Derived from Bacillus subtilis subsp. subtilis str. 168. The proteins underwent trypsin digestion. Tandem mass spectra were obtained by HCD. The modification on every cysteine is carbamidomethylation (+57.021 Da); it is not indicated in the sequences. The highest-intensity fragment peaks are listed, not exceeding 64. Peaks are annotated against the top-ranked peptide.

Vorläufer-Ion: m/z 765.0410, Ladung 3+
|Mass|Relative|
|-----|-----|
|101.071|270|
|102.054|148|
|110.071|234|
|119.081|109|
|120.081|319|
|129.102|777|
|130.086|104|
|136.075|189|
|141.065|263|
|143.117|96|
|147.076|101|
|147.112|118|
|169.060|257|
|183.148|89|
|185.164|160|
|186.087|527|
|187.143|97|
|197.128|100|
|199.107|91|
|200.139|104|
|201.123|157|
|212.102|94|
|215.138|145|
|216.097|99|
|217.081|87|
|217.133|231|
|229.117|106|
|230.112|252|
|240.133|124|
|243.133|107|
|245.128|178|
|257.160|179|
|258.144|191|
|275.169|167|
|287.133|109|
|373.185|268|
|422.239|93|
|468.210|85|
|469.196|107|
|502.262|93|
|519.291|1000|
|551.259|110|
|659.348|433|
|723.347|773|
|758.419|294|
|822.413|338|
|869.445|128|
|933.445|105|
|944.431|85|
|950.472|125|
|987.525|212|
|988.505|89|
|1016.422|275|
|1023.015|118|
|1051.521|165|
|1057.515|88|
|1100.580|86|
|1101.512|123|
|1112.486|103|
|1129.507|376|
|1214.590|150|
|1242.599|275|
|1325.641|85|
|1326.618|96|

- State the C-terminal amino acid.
  Lysine (K).

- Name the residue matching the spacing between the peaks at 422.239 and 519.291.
  Taking the difference yields 97.052, in agreement with proline (P), residue mass 97.053.

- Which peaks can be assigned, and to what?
  y1 (147.112), y2 (275.169), y3 (422.239), y4 (519.291), y6 (723.347), y7 (822.413), y8 (950.472), y9 (1051.521), b2 (186.087), b3 (287.133), b9 (1016.422), b10 (1129.507), b11 (1242.599), y1-H2O (129.102), y1-NH3 (130.086), y2-H2O (257.160), y2-NH3 (258.144), y4-NH3 (502.262), y6-CH4SO (659.348), y7-CH4SO (758.419), y8-NH3 (933.445), y9-CH4SO (987.525), b2-NH3 (169.060), b10-NH3 (1112.486), b12-NH3 (1326.618), a10 (1101.512), a11 (1214.590), int LT-CO (187.143), int LT-H2O (197.128), int TQ-H2O (212.102), int LT (215.138), int NT (216.097), int TD (217.081), int PF-CO (217.133), int TQ (230.112), int EL (243.133), int PF (245.128), int PFQ (373.185), imm Q (101.071), imm E (102.054), imm F (120.081)

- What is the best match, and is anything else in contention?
  ANTDEEARELLTQVGM[+15.9949]PFQK (0.99)

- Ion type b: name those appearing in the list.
  b2, b3, b9, b10 and b11.

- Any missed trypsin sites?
  1 skipped, after R8.